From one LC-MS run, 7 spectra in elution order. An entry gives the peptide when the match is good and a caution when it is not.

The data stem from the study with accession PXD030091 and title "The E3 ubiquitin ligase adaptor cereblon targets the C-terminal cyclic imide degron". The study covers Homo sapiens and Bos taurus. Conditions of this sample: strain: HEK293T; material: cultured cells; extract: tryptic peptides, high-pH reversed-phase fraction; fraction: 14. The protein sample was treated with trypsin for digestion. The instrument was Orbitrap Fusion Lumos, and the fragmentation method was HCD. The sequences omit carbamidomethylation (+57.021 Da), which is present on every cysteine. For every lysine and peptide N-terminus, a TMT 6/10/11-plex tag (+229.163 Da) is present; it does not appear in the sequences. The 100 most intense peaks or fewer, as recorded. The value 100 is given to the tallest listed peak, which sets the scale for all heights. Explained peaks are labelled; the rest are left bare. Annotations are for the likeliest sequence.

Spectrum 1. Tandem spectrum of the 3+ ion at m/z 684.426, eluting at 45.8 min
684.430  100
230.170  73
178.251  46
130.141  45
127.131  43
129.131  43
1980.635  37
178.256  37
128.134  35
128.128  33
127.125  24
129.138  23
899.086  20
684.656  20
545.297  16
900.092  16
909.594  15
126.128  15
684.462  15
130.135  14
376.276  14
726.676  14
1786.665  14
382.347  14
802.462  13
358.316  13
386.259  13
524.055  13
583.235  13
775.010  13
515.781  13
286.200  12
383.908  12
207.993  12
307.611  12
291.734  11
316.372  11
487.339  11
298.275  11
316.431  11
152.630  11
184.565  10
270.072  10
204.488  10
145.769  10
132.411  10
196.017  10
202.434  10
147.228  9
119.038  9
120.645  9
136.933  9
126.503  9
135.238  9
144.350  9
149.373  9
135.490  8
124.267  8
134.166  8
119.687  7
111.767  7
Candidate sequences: none found
Neutral mass: 2050.256 Da

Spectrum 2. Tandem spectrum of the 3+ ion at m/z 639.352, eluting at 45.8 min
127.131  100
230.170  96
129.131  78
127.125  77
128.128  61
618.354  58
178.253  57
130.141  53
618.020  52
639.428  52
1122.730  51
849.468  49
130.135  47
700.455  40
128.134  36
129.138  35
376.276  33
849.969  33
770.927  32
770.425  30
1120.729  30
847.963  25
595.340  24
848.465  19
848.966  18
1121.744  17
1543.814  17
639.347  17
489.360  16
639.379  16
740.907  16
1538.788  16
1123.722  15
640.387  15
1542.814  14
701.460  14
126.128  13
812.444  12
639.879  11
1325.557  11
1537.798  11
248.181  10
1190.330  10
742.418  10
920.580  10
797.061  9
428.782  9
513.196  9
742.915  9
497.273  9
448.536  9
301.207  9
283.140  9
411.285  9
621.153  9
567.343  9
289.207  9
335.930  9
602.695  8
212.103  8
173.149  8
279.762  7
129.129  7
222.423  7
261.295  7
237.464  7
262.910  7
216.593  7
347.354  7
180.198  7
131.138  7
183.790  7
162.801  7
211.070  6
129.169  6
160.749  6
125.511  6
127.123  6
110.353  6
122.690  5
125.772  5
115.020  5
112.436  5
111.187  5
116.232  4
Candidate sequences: no peptide assigned
Neutral mass: 1915.034 Da

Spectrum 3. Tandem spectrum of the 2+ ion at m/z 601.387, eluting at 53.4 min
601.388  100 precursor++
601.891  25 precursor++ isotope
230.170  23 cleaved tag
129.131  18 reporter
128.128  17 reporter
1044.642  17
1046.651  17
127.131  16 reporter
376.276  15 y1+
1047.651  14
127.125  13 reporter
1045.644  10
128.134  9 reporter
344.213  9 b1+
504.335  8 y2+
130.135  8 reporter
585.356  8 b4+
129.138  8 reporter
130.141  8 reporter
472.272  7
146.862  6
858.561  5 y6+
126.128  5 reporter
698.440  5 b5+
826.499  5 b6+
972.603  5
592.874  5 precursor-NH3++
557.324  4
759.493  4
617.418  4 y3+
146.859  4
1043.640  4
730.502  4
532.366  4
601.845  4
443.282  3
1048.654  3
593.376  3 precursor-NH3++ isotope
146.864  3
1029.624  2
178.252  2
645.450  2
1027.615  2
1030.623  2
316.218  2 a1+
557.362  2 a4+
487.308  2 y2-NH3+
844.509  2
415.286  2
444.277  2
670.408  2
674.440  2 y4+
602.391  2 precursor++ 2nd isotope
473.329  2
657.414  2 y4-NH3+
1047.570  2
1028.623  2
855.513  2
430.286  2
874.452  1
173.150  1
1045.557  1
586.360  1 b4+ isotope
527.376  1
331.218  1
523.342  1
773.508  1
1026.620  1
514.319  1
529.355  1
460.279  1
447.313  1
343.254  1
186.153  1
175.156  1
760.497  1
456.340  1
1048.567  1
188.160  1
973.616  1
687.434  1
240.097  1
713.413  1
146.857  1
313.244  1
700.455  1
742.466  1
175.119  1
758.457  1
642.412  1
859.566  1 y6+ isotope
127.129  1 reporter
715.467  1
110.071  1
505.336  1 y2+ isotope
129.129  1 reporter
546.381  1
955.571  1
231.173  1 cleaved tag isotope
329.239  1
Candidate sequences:
  NALGLQK - 0.85
  anything else - 0.15
Intensity explained: 65% | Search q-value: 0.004 | Source protein: Alkaline phosphatase, tissue-nonspecific isozyme (O77583) | Position in protein: 15-21 | Neutral mass: 1200.759 Da

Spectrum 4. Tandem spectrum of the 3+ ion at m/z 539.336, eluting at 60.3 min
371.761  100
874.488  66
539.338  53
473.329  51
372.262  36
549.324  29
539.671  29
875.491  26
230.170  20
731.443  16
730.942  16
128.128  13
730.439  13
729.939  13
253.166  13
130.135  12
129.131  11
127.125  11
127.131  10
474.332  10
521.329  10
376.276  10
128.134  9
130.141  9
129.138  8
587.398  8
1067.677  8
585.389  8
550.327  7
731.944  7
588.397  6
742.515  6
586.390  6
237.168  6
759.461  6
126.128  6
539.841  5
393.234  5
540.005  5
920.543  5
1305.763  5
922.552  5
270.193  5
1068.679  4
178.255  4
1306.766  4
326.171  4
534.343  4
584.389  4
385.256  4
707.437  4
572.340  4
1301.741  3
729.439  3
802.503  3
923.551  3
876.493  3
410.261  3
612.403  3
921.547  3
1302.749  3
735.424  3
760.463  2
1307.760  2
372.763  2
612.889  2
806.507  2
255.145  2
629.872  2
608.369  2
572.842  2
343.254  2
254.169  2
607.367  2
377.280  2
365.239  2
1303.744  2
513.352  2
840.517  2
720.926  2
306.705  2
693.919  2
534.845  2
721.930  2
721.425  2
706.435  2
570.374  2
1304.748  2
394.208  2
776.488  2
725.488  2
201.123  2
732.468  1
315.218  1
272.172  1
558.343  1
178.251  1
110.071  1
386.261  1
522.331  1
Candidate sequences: unassigned
Neutral mass: 1614.986 Da

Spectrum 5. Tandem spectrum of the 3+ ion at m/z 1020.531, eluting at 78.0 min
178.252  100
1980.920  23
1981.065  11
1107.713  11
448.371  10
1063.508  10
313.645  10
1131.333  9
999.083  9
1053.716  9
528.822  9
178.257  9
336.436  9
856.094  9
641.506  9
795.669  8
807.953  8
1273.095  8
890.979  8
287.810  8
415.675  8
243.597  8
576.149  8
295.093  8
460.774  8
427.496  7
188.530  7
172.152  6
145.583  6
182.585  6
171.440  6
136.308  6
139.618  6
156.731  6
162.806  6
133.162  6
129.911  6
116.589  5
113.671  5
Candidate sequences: not identified
Neutral mass: 3058.571 Da

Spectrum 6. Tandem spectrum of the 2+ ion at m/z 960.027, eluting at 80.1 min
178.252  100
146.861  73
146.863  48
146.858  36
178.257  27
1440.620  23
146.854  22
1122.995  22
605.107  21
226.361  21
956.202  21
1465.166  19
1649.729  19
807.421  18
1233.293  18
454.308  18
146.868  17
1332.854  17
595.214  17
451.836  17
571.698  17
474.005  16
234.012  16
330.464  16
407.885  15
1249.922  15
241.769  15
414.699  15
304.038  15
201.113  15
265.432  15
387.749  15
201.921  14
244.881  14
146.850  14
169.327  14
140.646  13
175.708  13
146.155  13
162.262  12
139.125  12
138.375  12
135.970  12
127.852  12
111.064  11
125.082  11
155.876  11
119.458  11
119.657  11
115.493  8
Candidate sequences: no confident match
Neutral mass: 1918.039 Da

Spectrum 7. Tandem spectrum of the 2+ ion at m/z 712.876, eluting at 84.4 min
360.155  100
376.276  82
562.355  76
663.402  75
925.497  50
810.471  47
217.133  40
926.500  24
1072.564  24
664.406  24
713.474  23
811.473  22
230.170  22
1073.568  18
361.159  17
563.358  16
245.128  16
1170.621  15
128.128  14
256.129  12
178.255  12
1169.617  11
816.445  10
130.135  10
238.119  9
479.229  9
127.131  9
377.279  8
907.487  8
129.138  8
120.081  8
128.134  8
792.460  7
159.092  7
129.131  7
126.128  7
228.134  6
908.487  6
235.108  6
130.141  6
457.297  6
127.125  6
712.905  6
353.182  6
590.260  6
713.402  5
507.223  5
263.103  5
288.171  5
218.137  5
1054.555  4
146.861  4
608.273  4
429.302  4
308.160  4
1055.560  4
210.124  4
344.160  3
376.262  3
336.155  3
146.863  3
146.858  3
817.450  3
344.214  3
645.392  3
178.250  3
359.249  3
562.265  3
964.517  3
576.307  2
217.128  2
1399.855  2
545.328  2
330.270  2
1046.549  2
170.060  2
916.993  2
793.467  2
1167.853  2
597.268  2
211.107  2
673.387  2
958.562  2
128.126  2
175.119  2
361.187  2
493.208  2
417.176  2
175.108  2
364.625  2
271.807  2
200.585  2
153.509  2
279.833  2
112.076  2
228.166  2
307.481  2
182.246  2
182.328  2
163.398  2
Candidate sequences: no peptide assigned
Neutral mass: 1423.737 Da